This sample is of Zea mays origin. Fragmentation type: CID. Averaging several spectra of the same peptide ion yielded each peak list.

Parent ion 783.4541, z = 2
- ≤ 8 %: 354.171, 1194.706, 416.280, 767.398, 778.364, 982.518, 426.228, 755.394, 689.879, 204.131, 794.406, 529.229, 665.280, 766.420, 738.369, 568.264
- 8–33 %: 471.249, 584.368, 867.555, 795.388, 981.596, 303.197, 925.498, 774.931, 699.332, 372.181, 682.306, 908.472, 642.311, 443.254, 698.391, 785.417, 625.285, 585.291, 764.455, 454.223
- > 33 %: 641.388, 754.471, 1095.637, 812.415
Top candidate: AVSNVNNIIGPAIVGK, probability 99%
Modified residues: none; Molecular formula: C69H120N20O21; Monoisotopic mass: 1564.8937 Da; Explained intensity: 87%; Protein: Enolase 1 (ENO1, P26301); Protein positions: 67-82; Taxon: Zea mays; Residues the ladder does not order: A1-V2, S3-N4, P11-A12, G15-K16
Marked peaks: y2 = 204.13; y3 = 303.20; b4-H2O = 354.17; b4 = 372.18; y4 = 416.28; a5 = 443.25; b5-NH3 = 454.22; b5 = 471.25; b6-NH3 = 568.26; y6 = 584.37; b6 = 585.29; y7 = 641.39; b7-NH3 = 682.31; y14-NH3++ = 689.88; y14++ = 698.39; b7 = 699.33; y8 = 754.47; parent-NH3++ = 774.93; b8-H2O = 794.41; b8-NH3 = 795.39; b8 = 812.42; y9 = 867.56; b9-NH3 = 908.47; b9 = 925.50; y10 = 981.60; b10 = 982.52; y11 = 1095.64; y12 = 1194.71